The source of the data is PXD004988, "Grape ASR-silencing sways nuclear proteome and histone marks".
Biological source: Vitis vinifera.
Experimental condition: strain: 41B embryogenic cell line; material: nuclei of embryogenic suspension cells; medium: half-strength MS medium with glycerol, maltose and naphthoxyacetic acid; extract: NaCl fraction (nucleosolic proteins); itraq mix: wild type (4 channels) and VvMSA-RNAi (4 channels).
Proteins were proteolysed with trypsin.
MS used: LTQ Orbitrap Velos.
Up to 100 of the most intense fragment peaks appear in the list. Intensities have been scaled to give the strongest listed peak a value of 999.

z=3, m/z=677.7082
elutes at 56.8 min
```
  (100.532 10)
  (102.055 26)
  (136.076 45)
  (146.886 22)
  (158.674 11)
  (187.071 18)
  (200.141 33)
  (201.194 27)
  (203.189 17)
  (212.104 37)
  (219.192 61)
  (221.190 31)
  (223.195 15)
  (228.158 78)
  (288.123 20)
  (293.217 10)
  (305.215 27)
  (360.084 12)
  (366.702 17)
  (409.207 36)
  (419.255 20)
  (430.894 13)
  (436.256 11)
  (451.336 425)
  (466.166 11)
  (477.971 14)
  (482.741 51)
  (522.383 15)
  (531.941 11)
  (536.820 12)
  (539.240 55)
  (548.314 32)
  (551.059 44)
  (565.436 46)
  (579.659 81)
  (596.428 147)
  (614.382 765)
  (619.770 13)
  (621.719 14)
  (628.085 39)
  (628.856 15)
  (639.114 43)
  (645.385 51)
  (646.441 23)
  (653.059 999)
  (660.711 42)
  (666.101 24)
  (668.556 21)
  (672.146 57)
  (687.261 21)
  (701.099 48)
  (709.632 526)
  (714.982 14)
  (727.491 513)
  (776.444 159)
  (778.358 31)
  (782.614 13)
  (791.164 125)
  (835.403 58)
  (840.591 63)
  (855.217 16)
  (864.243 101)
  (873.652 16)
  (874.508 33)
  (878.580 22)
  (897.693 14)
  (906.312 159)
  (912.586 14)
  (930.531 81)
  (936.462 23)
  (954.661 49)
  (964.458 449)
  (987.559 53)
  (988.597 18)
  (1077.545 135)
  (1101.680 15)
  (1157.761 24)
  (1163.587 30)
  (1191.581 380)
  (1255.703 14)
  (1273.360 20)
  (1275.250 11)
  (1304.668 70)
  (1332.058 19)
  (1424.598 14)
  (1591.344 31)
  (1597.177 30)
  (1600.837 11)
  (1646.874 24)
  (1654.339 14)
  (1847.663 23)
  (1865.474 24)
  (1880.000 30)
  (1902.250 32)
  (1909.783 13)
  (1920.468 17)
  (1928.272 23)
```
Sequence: (itraq8)-NEETGEINILYK(itraq8), probability 0.99
PTMs: an iTRAQ 8-plex tag on the N-terminus and an iTRAQ 8-plex tag on K12
Theoretical neutral mass: 2030.1145 Da
Matched intensity: 42%
Bonds covered: 9 of 11
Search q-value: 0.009
Peak annotations:
| m/z | ion |
|---|---|
| 102.06 | Imm-E |
| 136.08 | Imm-Y |
| 187.07 | int GE |
| 288.12 | int ETG |
| 305.22 | tag ion |
| 419.26 | b(1) |
| 451.34 | y(1) |
| 548.31 | b(2) |
| 614.38 | y(2) |
| 727.49 | y(3) |
| 835.40 | b(5) |
| 936.46 | a(6) |
| 964.46 | b(6) |
| 1077.55 | b(7) |
| 1163.59 | a(8) |
| 1191.58 | b(8) |
| 1304.67 | b(9) |